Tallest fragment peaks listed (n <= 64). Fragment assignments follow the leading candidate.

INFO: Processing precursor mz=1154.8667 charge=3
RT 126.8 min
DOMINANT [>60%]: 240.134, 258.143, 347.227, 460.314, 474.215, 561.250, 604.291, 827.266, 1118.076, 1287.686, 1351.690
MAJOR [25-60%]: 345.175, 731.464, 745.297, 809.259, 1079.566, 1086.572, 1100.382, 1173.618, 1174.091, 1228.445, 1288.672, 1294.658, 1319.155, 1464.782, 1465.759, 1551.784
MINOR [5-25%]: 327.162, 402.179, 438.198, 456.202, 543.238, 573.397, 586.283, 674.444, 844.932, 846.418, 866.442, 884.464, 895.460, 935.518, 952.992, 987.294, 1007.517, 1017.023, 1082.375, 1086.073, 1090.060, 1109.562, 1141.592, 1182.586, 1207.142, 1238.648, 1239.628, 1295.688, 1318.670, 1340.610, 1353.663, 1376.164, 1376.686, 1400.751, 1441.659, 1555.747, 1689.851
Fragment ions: {"y3+ +ISK": 347.227, "y4+ +L": 460.314, "y5+ +L": 573.397, "y6+ +T": 674.444, "y7+ +G": 731.464, "y9+ +GM(+15.99)": 935.518, "y11+ +GS": 1079.566, "y14+ +GGT": 1294.658, "y15+ +G": 1351.690, "y16+ +L": 1464.782, "y17+ +S": 1551.784, "y18++ +H": 844.932, "y19++ +T": 895.460, "y23++": 1118.076, "y25++ +LQ": 1238.648, "y26++ +C(+57.02)": 1318.670, "y27++ +D": 1376.164, "b2+ +KE": 258.143, "b3+ +S": 345.175, "b4+ +E": 474.215, "b5+ +S": 561.250, "b7+ +C(+47.98)D": 827.266, "b8+ +C(+57.02)": 987.294, "b9+ +L": 1100.382, "b10+ +Q": 1228.445, "y15-CH4SO+": 1287.686, "y21-NH3++": 1007.517, "y23-CH4SO++": 1086.073, "y23-NH3++": 1109.562, "b2-H2O+": 240.134, "b3-H2O+": 327.162, "b4-H2O+": 456.202, "b5-H2O+": 543.238, "b7-H2O+": 809.259, "b9-H2O+": 1082.375, "internal C(+57.02)LQ": 402.179}
Putative IDs:
* KESESC(+47.98)DC(+57.02)LQGFQLTHSLGGGTGSGM(+15.99)GTLLISK	0.75
* EKSESC(+47.98)DC(+57.02)LQGFQLTHSLGGGTGSGM(+15.99)GTLLISK	0.15
Precursor neutral mass: 3461.578 Da

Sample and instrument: Sample: Mus musculus. Recorded for this sample: treatment: proximity labeling with Lamp1 bait. The proteins underwent trypsin digestion. Data were collected with HCD fragmentation on Q Exactive.